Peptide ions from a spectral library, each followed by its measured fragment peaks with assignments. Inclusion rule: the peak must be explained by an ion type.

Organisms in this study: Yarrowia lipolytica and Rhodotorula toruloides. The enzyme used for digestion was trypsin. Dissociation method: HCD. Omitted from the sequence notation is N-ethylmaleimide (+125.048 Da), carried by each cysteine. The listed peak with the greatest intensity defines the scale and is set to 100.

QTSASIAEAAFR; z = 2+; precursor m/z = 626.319
m/z 120.080 intensiteit 2.10 "imm. F"
m/z 159.076 intensiteit 1.44 "SA internal"
m/z 175.118 intensiteit 5.14 "y1"
m/z 202.118 intensiteit 5.63 "a2"
m/z 212.102 intensiteit 6.91 "b2-H2O"
m/z 213.086 intensiteit 3.11 "b2-NH3"
m/z 230.113 intensiteit 8.45 "b2"
m/z 300.118 intensiteit 2.78 "b3-NH3"
m/z 322.187 intensiteit 3.78 "y2"
m/z 343.160 intensiteit 3.00 "AEAA internal"
m/z 370.170 intensiteit 3.10 "b4-H2O"
m/z 371.154 intensiteit 6.86 "b4-NH3"
m/z 393.224 intensiteit 4.06 "y3"
m/z 458.187 intensiteit 6.15 "b5-NH3"
m/z 464.261 intensiteit 10.74 "y4"
m/z 570.288 intensiteit 1.80 "b6-H2O"
m/z 593.304 intensiteit 12.92 "y5"
m/z 617.315 intensiteit 100.00 "parent-H2O++"
m/z 664.341 intensiteit 50.88 "y6"
m/z 777.426 intensiteit 25.68 "y7"
m/z 864.456 intensiteit 32.20 "y8"
m/z 935.494 intensiteit 11.31 "y9"
m/z 1022.525 intensiteit 44.04 "y10"
m/z 1123.569 intensiteit 7.68 "y11"
Match confidence: 99%

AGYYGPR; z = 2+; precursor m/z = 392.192
m/z 127.086 intensiteit 3.44 "GP-CO internal"
m/z 129.065 intensiteit 5.47 "b2"
m/z 136.075 intensiteit 100.00 "imm. Y"
m/z 155.081 intensiteit 1.96 "GP internal"
m/z 158.092 intensiteit 1.18 "y1-NH3"
m/z 175.119 intensiteit 10.75 "y1"
m/z 193.097 intensiteit 7.60 "GY-CO internal"
m/z 221.091 intensiteit 2.71 "GY internal"
m/z 255.144 intensiteit 6.00 "y2-NH3"
m/z 272.172 intensiteit 3.95 "y2"
m/z 292.129 intensiteit 6.15 "b3"
m/z 312.167 intensiteit 7.75 "y3-NH3"
m/z 328.163 intensiteit 2.06 "y5++"
m/z 329.193 intensiteit 46.14 "y3"
m/z 475.230 intensiteit 6.47 "y4-NH3"
m/z 492.257 intensiteit 76.81 "y4"
m/z 655.319 intensiteit 21.92 "y5"
m/z 712.340 intensiteit 34.96 "y6"
Match confidence: 99%

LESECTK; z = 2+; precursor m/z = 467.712
m/z 129.101 intensiteit 4.38 "y1-H2O"
m/z 130.085 intensiteit 1.87 "y1-NH3"
m/z 147.112 intensiteit 4.29 "y1"
m/z 199.071 intensiteit 1.97 "ES-H2O internal"
m/z 215.138 intensiteit 53.08 "a2"
m/z 217.082 intensiteit 3.86 "ES internal"
m/z 230.148 intensiteit 2.74 "y2-H2O"
m/z 243.133 intensiteit 21.28 "b2"
m/z 248.159 intensiteit 7.95 "y2"
m/z 445.139 intensiteit 3.37 "SEC internal"
m/z 476.218 intensiteit 13.26 "y3"
m/z 605.259 intensiteit 3.42 "y4"
m/z 692.290 intensiteit 100.00 "y5"
m/z 803.322 intensiteit 17.53 "y6-H2O"
m/z 821.332 intensiteit 52.57 "y6"
Match confidence: 99%

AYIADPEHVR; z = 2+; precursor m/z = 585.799
m/z 110.071 intensiteit 2.48 "imm. H"
m/z 136.075 intensiteit 15.15 "imm. Y"
m/z 157.132 intensiteit 2.63 "IA-CO internal"
m/z 175.119 intensiteit 4.53 "y1"
m/z 185.128 intensiteit 4.08 "IA internal"
m/z 207.112 intensiteit 42.41 "a2"
m/z 235.107 intensiteit 42.24 "b2"
m/z 249.159 intensiteit 3.34 "YI-CO internal"
m/z 274.186 intensiteit 2.18 "y2"
m/z 277.154 intensiteit 1.50 "YI internal"
m/z 300.155 intensiteit 8.50 "IAD internal"
m/z 319.174 intensiteit 11.72 "y5++"
m/z 348.191 intensiteit 15.45 "b3"
m/z 376.687 intensiteit 7.41 "y6++"
m/z 411.244 intensiteit 5.00 "y3"
m/z 412.205 intensiteit 6.78 "y7++"
m/z 419.227 intensiteit 2.99 "b4"
m/z 463.218 intensiteit 3.08 "YIAD internal"
m/z 468.749 intensiteit 18.76 "y8++"
m/z 550.280 intensiteit 3.37 "y9++"
m/z 620.316 intensiteit 2.08 "y5-NH3"
m/z 637.342 intensiteit 100.00 "y5"
m/z 752.367 intensiteit 26.44 "y6"
m/z 823.405 intensiteit 59.08 "y7"
m/z 936.489 intensiteit 29.98 "y8"
Match confidence: 99%

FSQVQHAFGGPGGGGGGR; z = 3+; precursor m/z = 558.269
m/z 110.071 intensiteit 6.28 "imm. H"
m/z 120.080 intensiteit 79.00 "imm. F"
m/z 127.086 intensiteit 4.91 "GP-CO internal"
m/z 155.081 intensiteit 5.41 "GP internal"
m/z 175.118 intensiteit 4.10 "y1"
m/z 207.113 intensiteit 25.20 "a2"
m/z 216.098 intensiteit 6.96 "SQ internal"
m/z 228.134 intensiteit 4.17 "QV internal"
m/z 235.108 intensiteit 12.93 "b2"
m/z 307.654 intensiteit 100.00 "y8++"
m/z 336.165 intensiteit 17.11 "y9++"
m/z 345.156 intensiteit 6.72 "b3-H2O"
m/z 346.183 intensiteit 6.54 "y4"
m/z 363.167 intensiteit 5.76 "b3"
m/z 364.178 intensiteit 6.54 "b6++"
m/z 364.675 intensiteit 4.91 "y10++"
m/z 365.192 intensiteit 4.63 "VQH internal"
m/z 403.205 intensiteit 19.07 "y5"
m/z 436.232 intensiteit 4.18 "VQHA internal"
m/z 460.226 intensiteit 34.40 "y6"
m/z 517.248 intensiteit 69.78 "y7"
m/z 542.258 intensiteit 26.20 "y13++"
m/z 552.268 intensiteit 9.83 "parent-H2O+++"
m/z 597.775 intensiteit 14.28 "y14-NH3++"
m/z 606.289 intensiteit 8.27 "y14++"
m/z 614.300 intensiteit 31.52 "y8"
m/z 655.822 intensiteit 30.35 "y15++"
m/z 671.321 intensiteit 15.76 "y9"
m/z 711.339 intensiteit 29.71 "y16-NH3++"
m/z 719.849 intensiteit 27.00 "y16++"
m/z 727.352 intensiteit 6.17 "b6"
m/z 728.343 intensiteit 54.10 "y10"
m/z 754.361 intensiteit 6.90 "y17-H2O++"
m/z 754.853 intensiteit 5.75 "y17-NH3++"
m/z 763.366 intensiteit 65.14 "y17++"
m/z 770.390 intensiteit 5.04 "a7"
m/z 798.388 intensiteit 14.79 "b7"
m/z 875.410 intensiteit 37.57 "y11"
m/z 945.457 intensiteit 8.62 "b8"
m/z 946.447 intensiteit 29.61 "y12"
m/z 1002.476 intensiteit 11.77 "b9"
m/z 1059.496 intensiteit 41.36 "b10"
m/z 1083.503 intensiteit 12.84 "y13"
Match confidence: 99%